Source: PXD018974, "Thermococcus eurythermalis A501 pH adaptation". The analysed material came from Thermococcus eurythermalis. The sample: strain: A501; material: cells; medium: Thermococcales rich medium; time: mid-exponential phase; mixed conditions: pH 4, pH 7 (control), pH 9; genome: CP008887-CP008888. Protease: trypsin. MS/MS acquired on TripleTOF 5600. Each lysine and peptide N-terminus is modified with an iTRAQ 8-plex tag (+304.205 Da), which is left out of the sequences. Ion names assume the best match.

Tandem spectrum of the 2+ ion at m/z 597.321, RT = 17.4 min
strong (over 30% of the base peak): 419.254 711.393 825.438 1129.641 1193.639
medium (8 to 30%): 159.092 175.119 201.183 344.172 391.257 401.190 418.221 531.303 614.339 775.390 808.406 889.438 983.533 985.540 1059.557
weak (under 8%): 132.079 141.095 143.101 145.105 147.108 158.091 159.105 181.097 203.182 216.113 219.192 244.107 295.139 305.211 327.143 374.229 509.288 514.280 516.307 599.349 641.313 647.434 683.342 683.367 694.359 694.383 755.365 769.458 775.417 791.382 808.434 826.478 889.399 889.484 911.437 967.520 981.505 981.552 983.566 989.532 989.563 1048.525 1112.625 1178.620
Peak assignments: 175.12 (y1), 418.22 (y3), 531.30 (y4), 775.39 (y6), 419.25 (b1), 516.31 (b2), 158.09 (y1-NH3), 344.17 (y2-NH3), 401.19 (y3-NH3), 514.28 (y4-NH3), 614.34 (y5-CH4SO), 711.39 (y6-CH4SO), 599.35 (b3-CH4SO), 769.46 (b5-CH4SO), 391.26 (a1), 1193.64 (prec), 159.09 (Imm-W), 305.21 (intact tag)
Best match: NPM[Oxidation]LGWR
Conf.: confident, 99%
Calculated mass: 1192.6330 Da | Backbone bonds with an ion: 5 of 6 | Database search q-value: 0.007 | Precursor neutral mass: 1192.627 Da | Order not fixed by the main ion series: G5-W6